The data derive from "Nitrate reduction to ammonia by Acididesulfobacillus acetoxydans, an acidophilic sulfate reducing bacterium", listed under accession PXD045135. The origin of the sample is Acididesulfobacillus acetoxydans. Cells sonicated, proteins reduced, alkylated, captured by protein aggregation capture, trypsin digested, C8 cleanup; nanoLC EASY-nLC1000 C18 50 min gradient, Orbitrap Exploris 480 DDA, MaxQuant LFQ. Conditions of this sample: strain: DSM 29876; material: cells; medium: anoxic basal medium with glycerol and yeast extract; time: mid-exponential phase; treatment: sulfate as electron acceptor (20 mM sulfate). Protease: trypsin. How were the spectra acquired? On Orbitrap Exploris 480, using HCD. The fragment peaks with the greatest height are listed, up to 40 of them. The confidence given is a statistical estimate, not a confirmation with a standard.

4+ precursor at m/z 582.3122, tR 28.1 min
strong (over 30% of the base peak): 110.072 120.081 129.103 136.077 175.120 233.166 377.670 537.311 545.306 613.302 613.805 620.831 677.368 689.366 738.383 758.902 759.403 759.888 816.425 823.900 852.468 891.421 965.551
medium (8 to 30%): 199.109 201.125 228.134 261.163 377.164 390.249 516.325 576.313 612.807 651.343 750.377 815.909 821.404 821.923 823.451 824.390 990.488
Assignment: LFNSARSDKNDILSEVFKSR (near certain)
Modified residues: none | Chemical formula: C101H164N30O33 | Precursor error: +5.1 ppm | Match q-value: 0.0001 | Protein match: Anaerobic nitric oxide reductase flavorubredoxin (DEACI_1566, A0A8S0WYQ5) | Location: 285-304 | Protein's organism: Acididesulfobacillus acetoxydans | Observed mass: 2325.220 Da
Annotation:
Imm-F: 120.081
y1: 175.120
a2: 233.166
b2: 261.163
y3: 390.249
y4: 537.311
y17 3+: 651.343
b6: 689.366
y19 3+: 738.383
y7: 852.468
b8: 891.421
y8: 965.551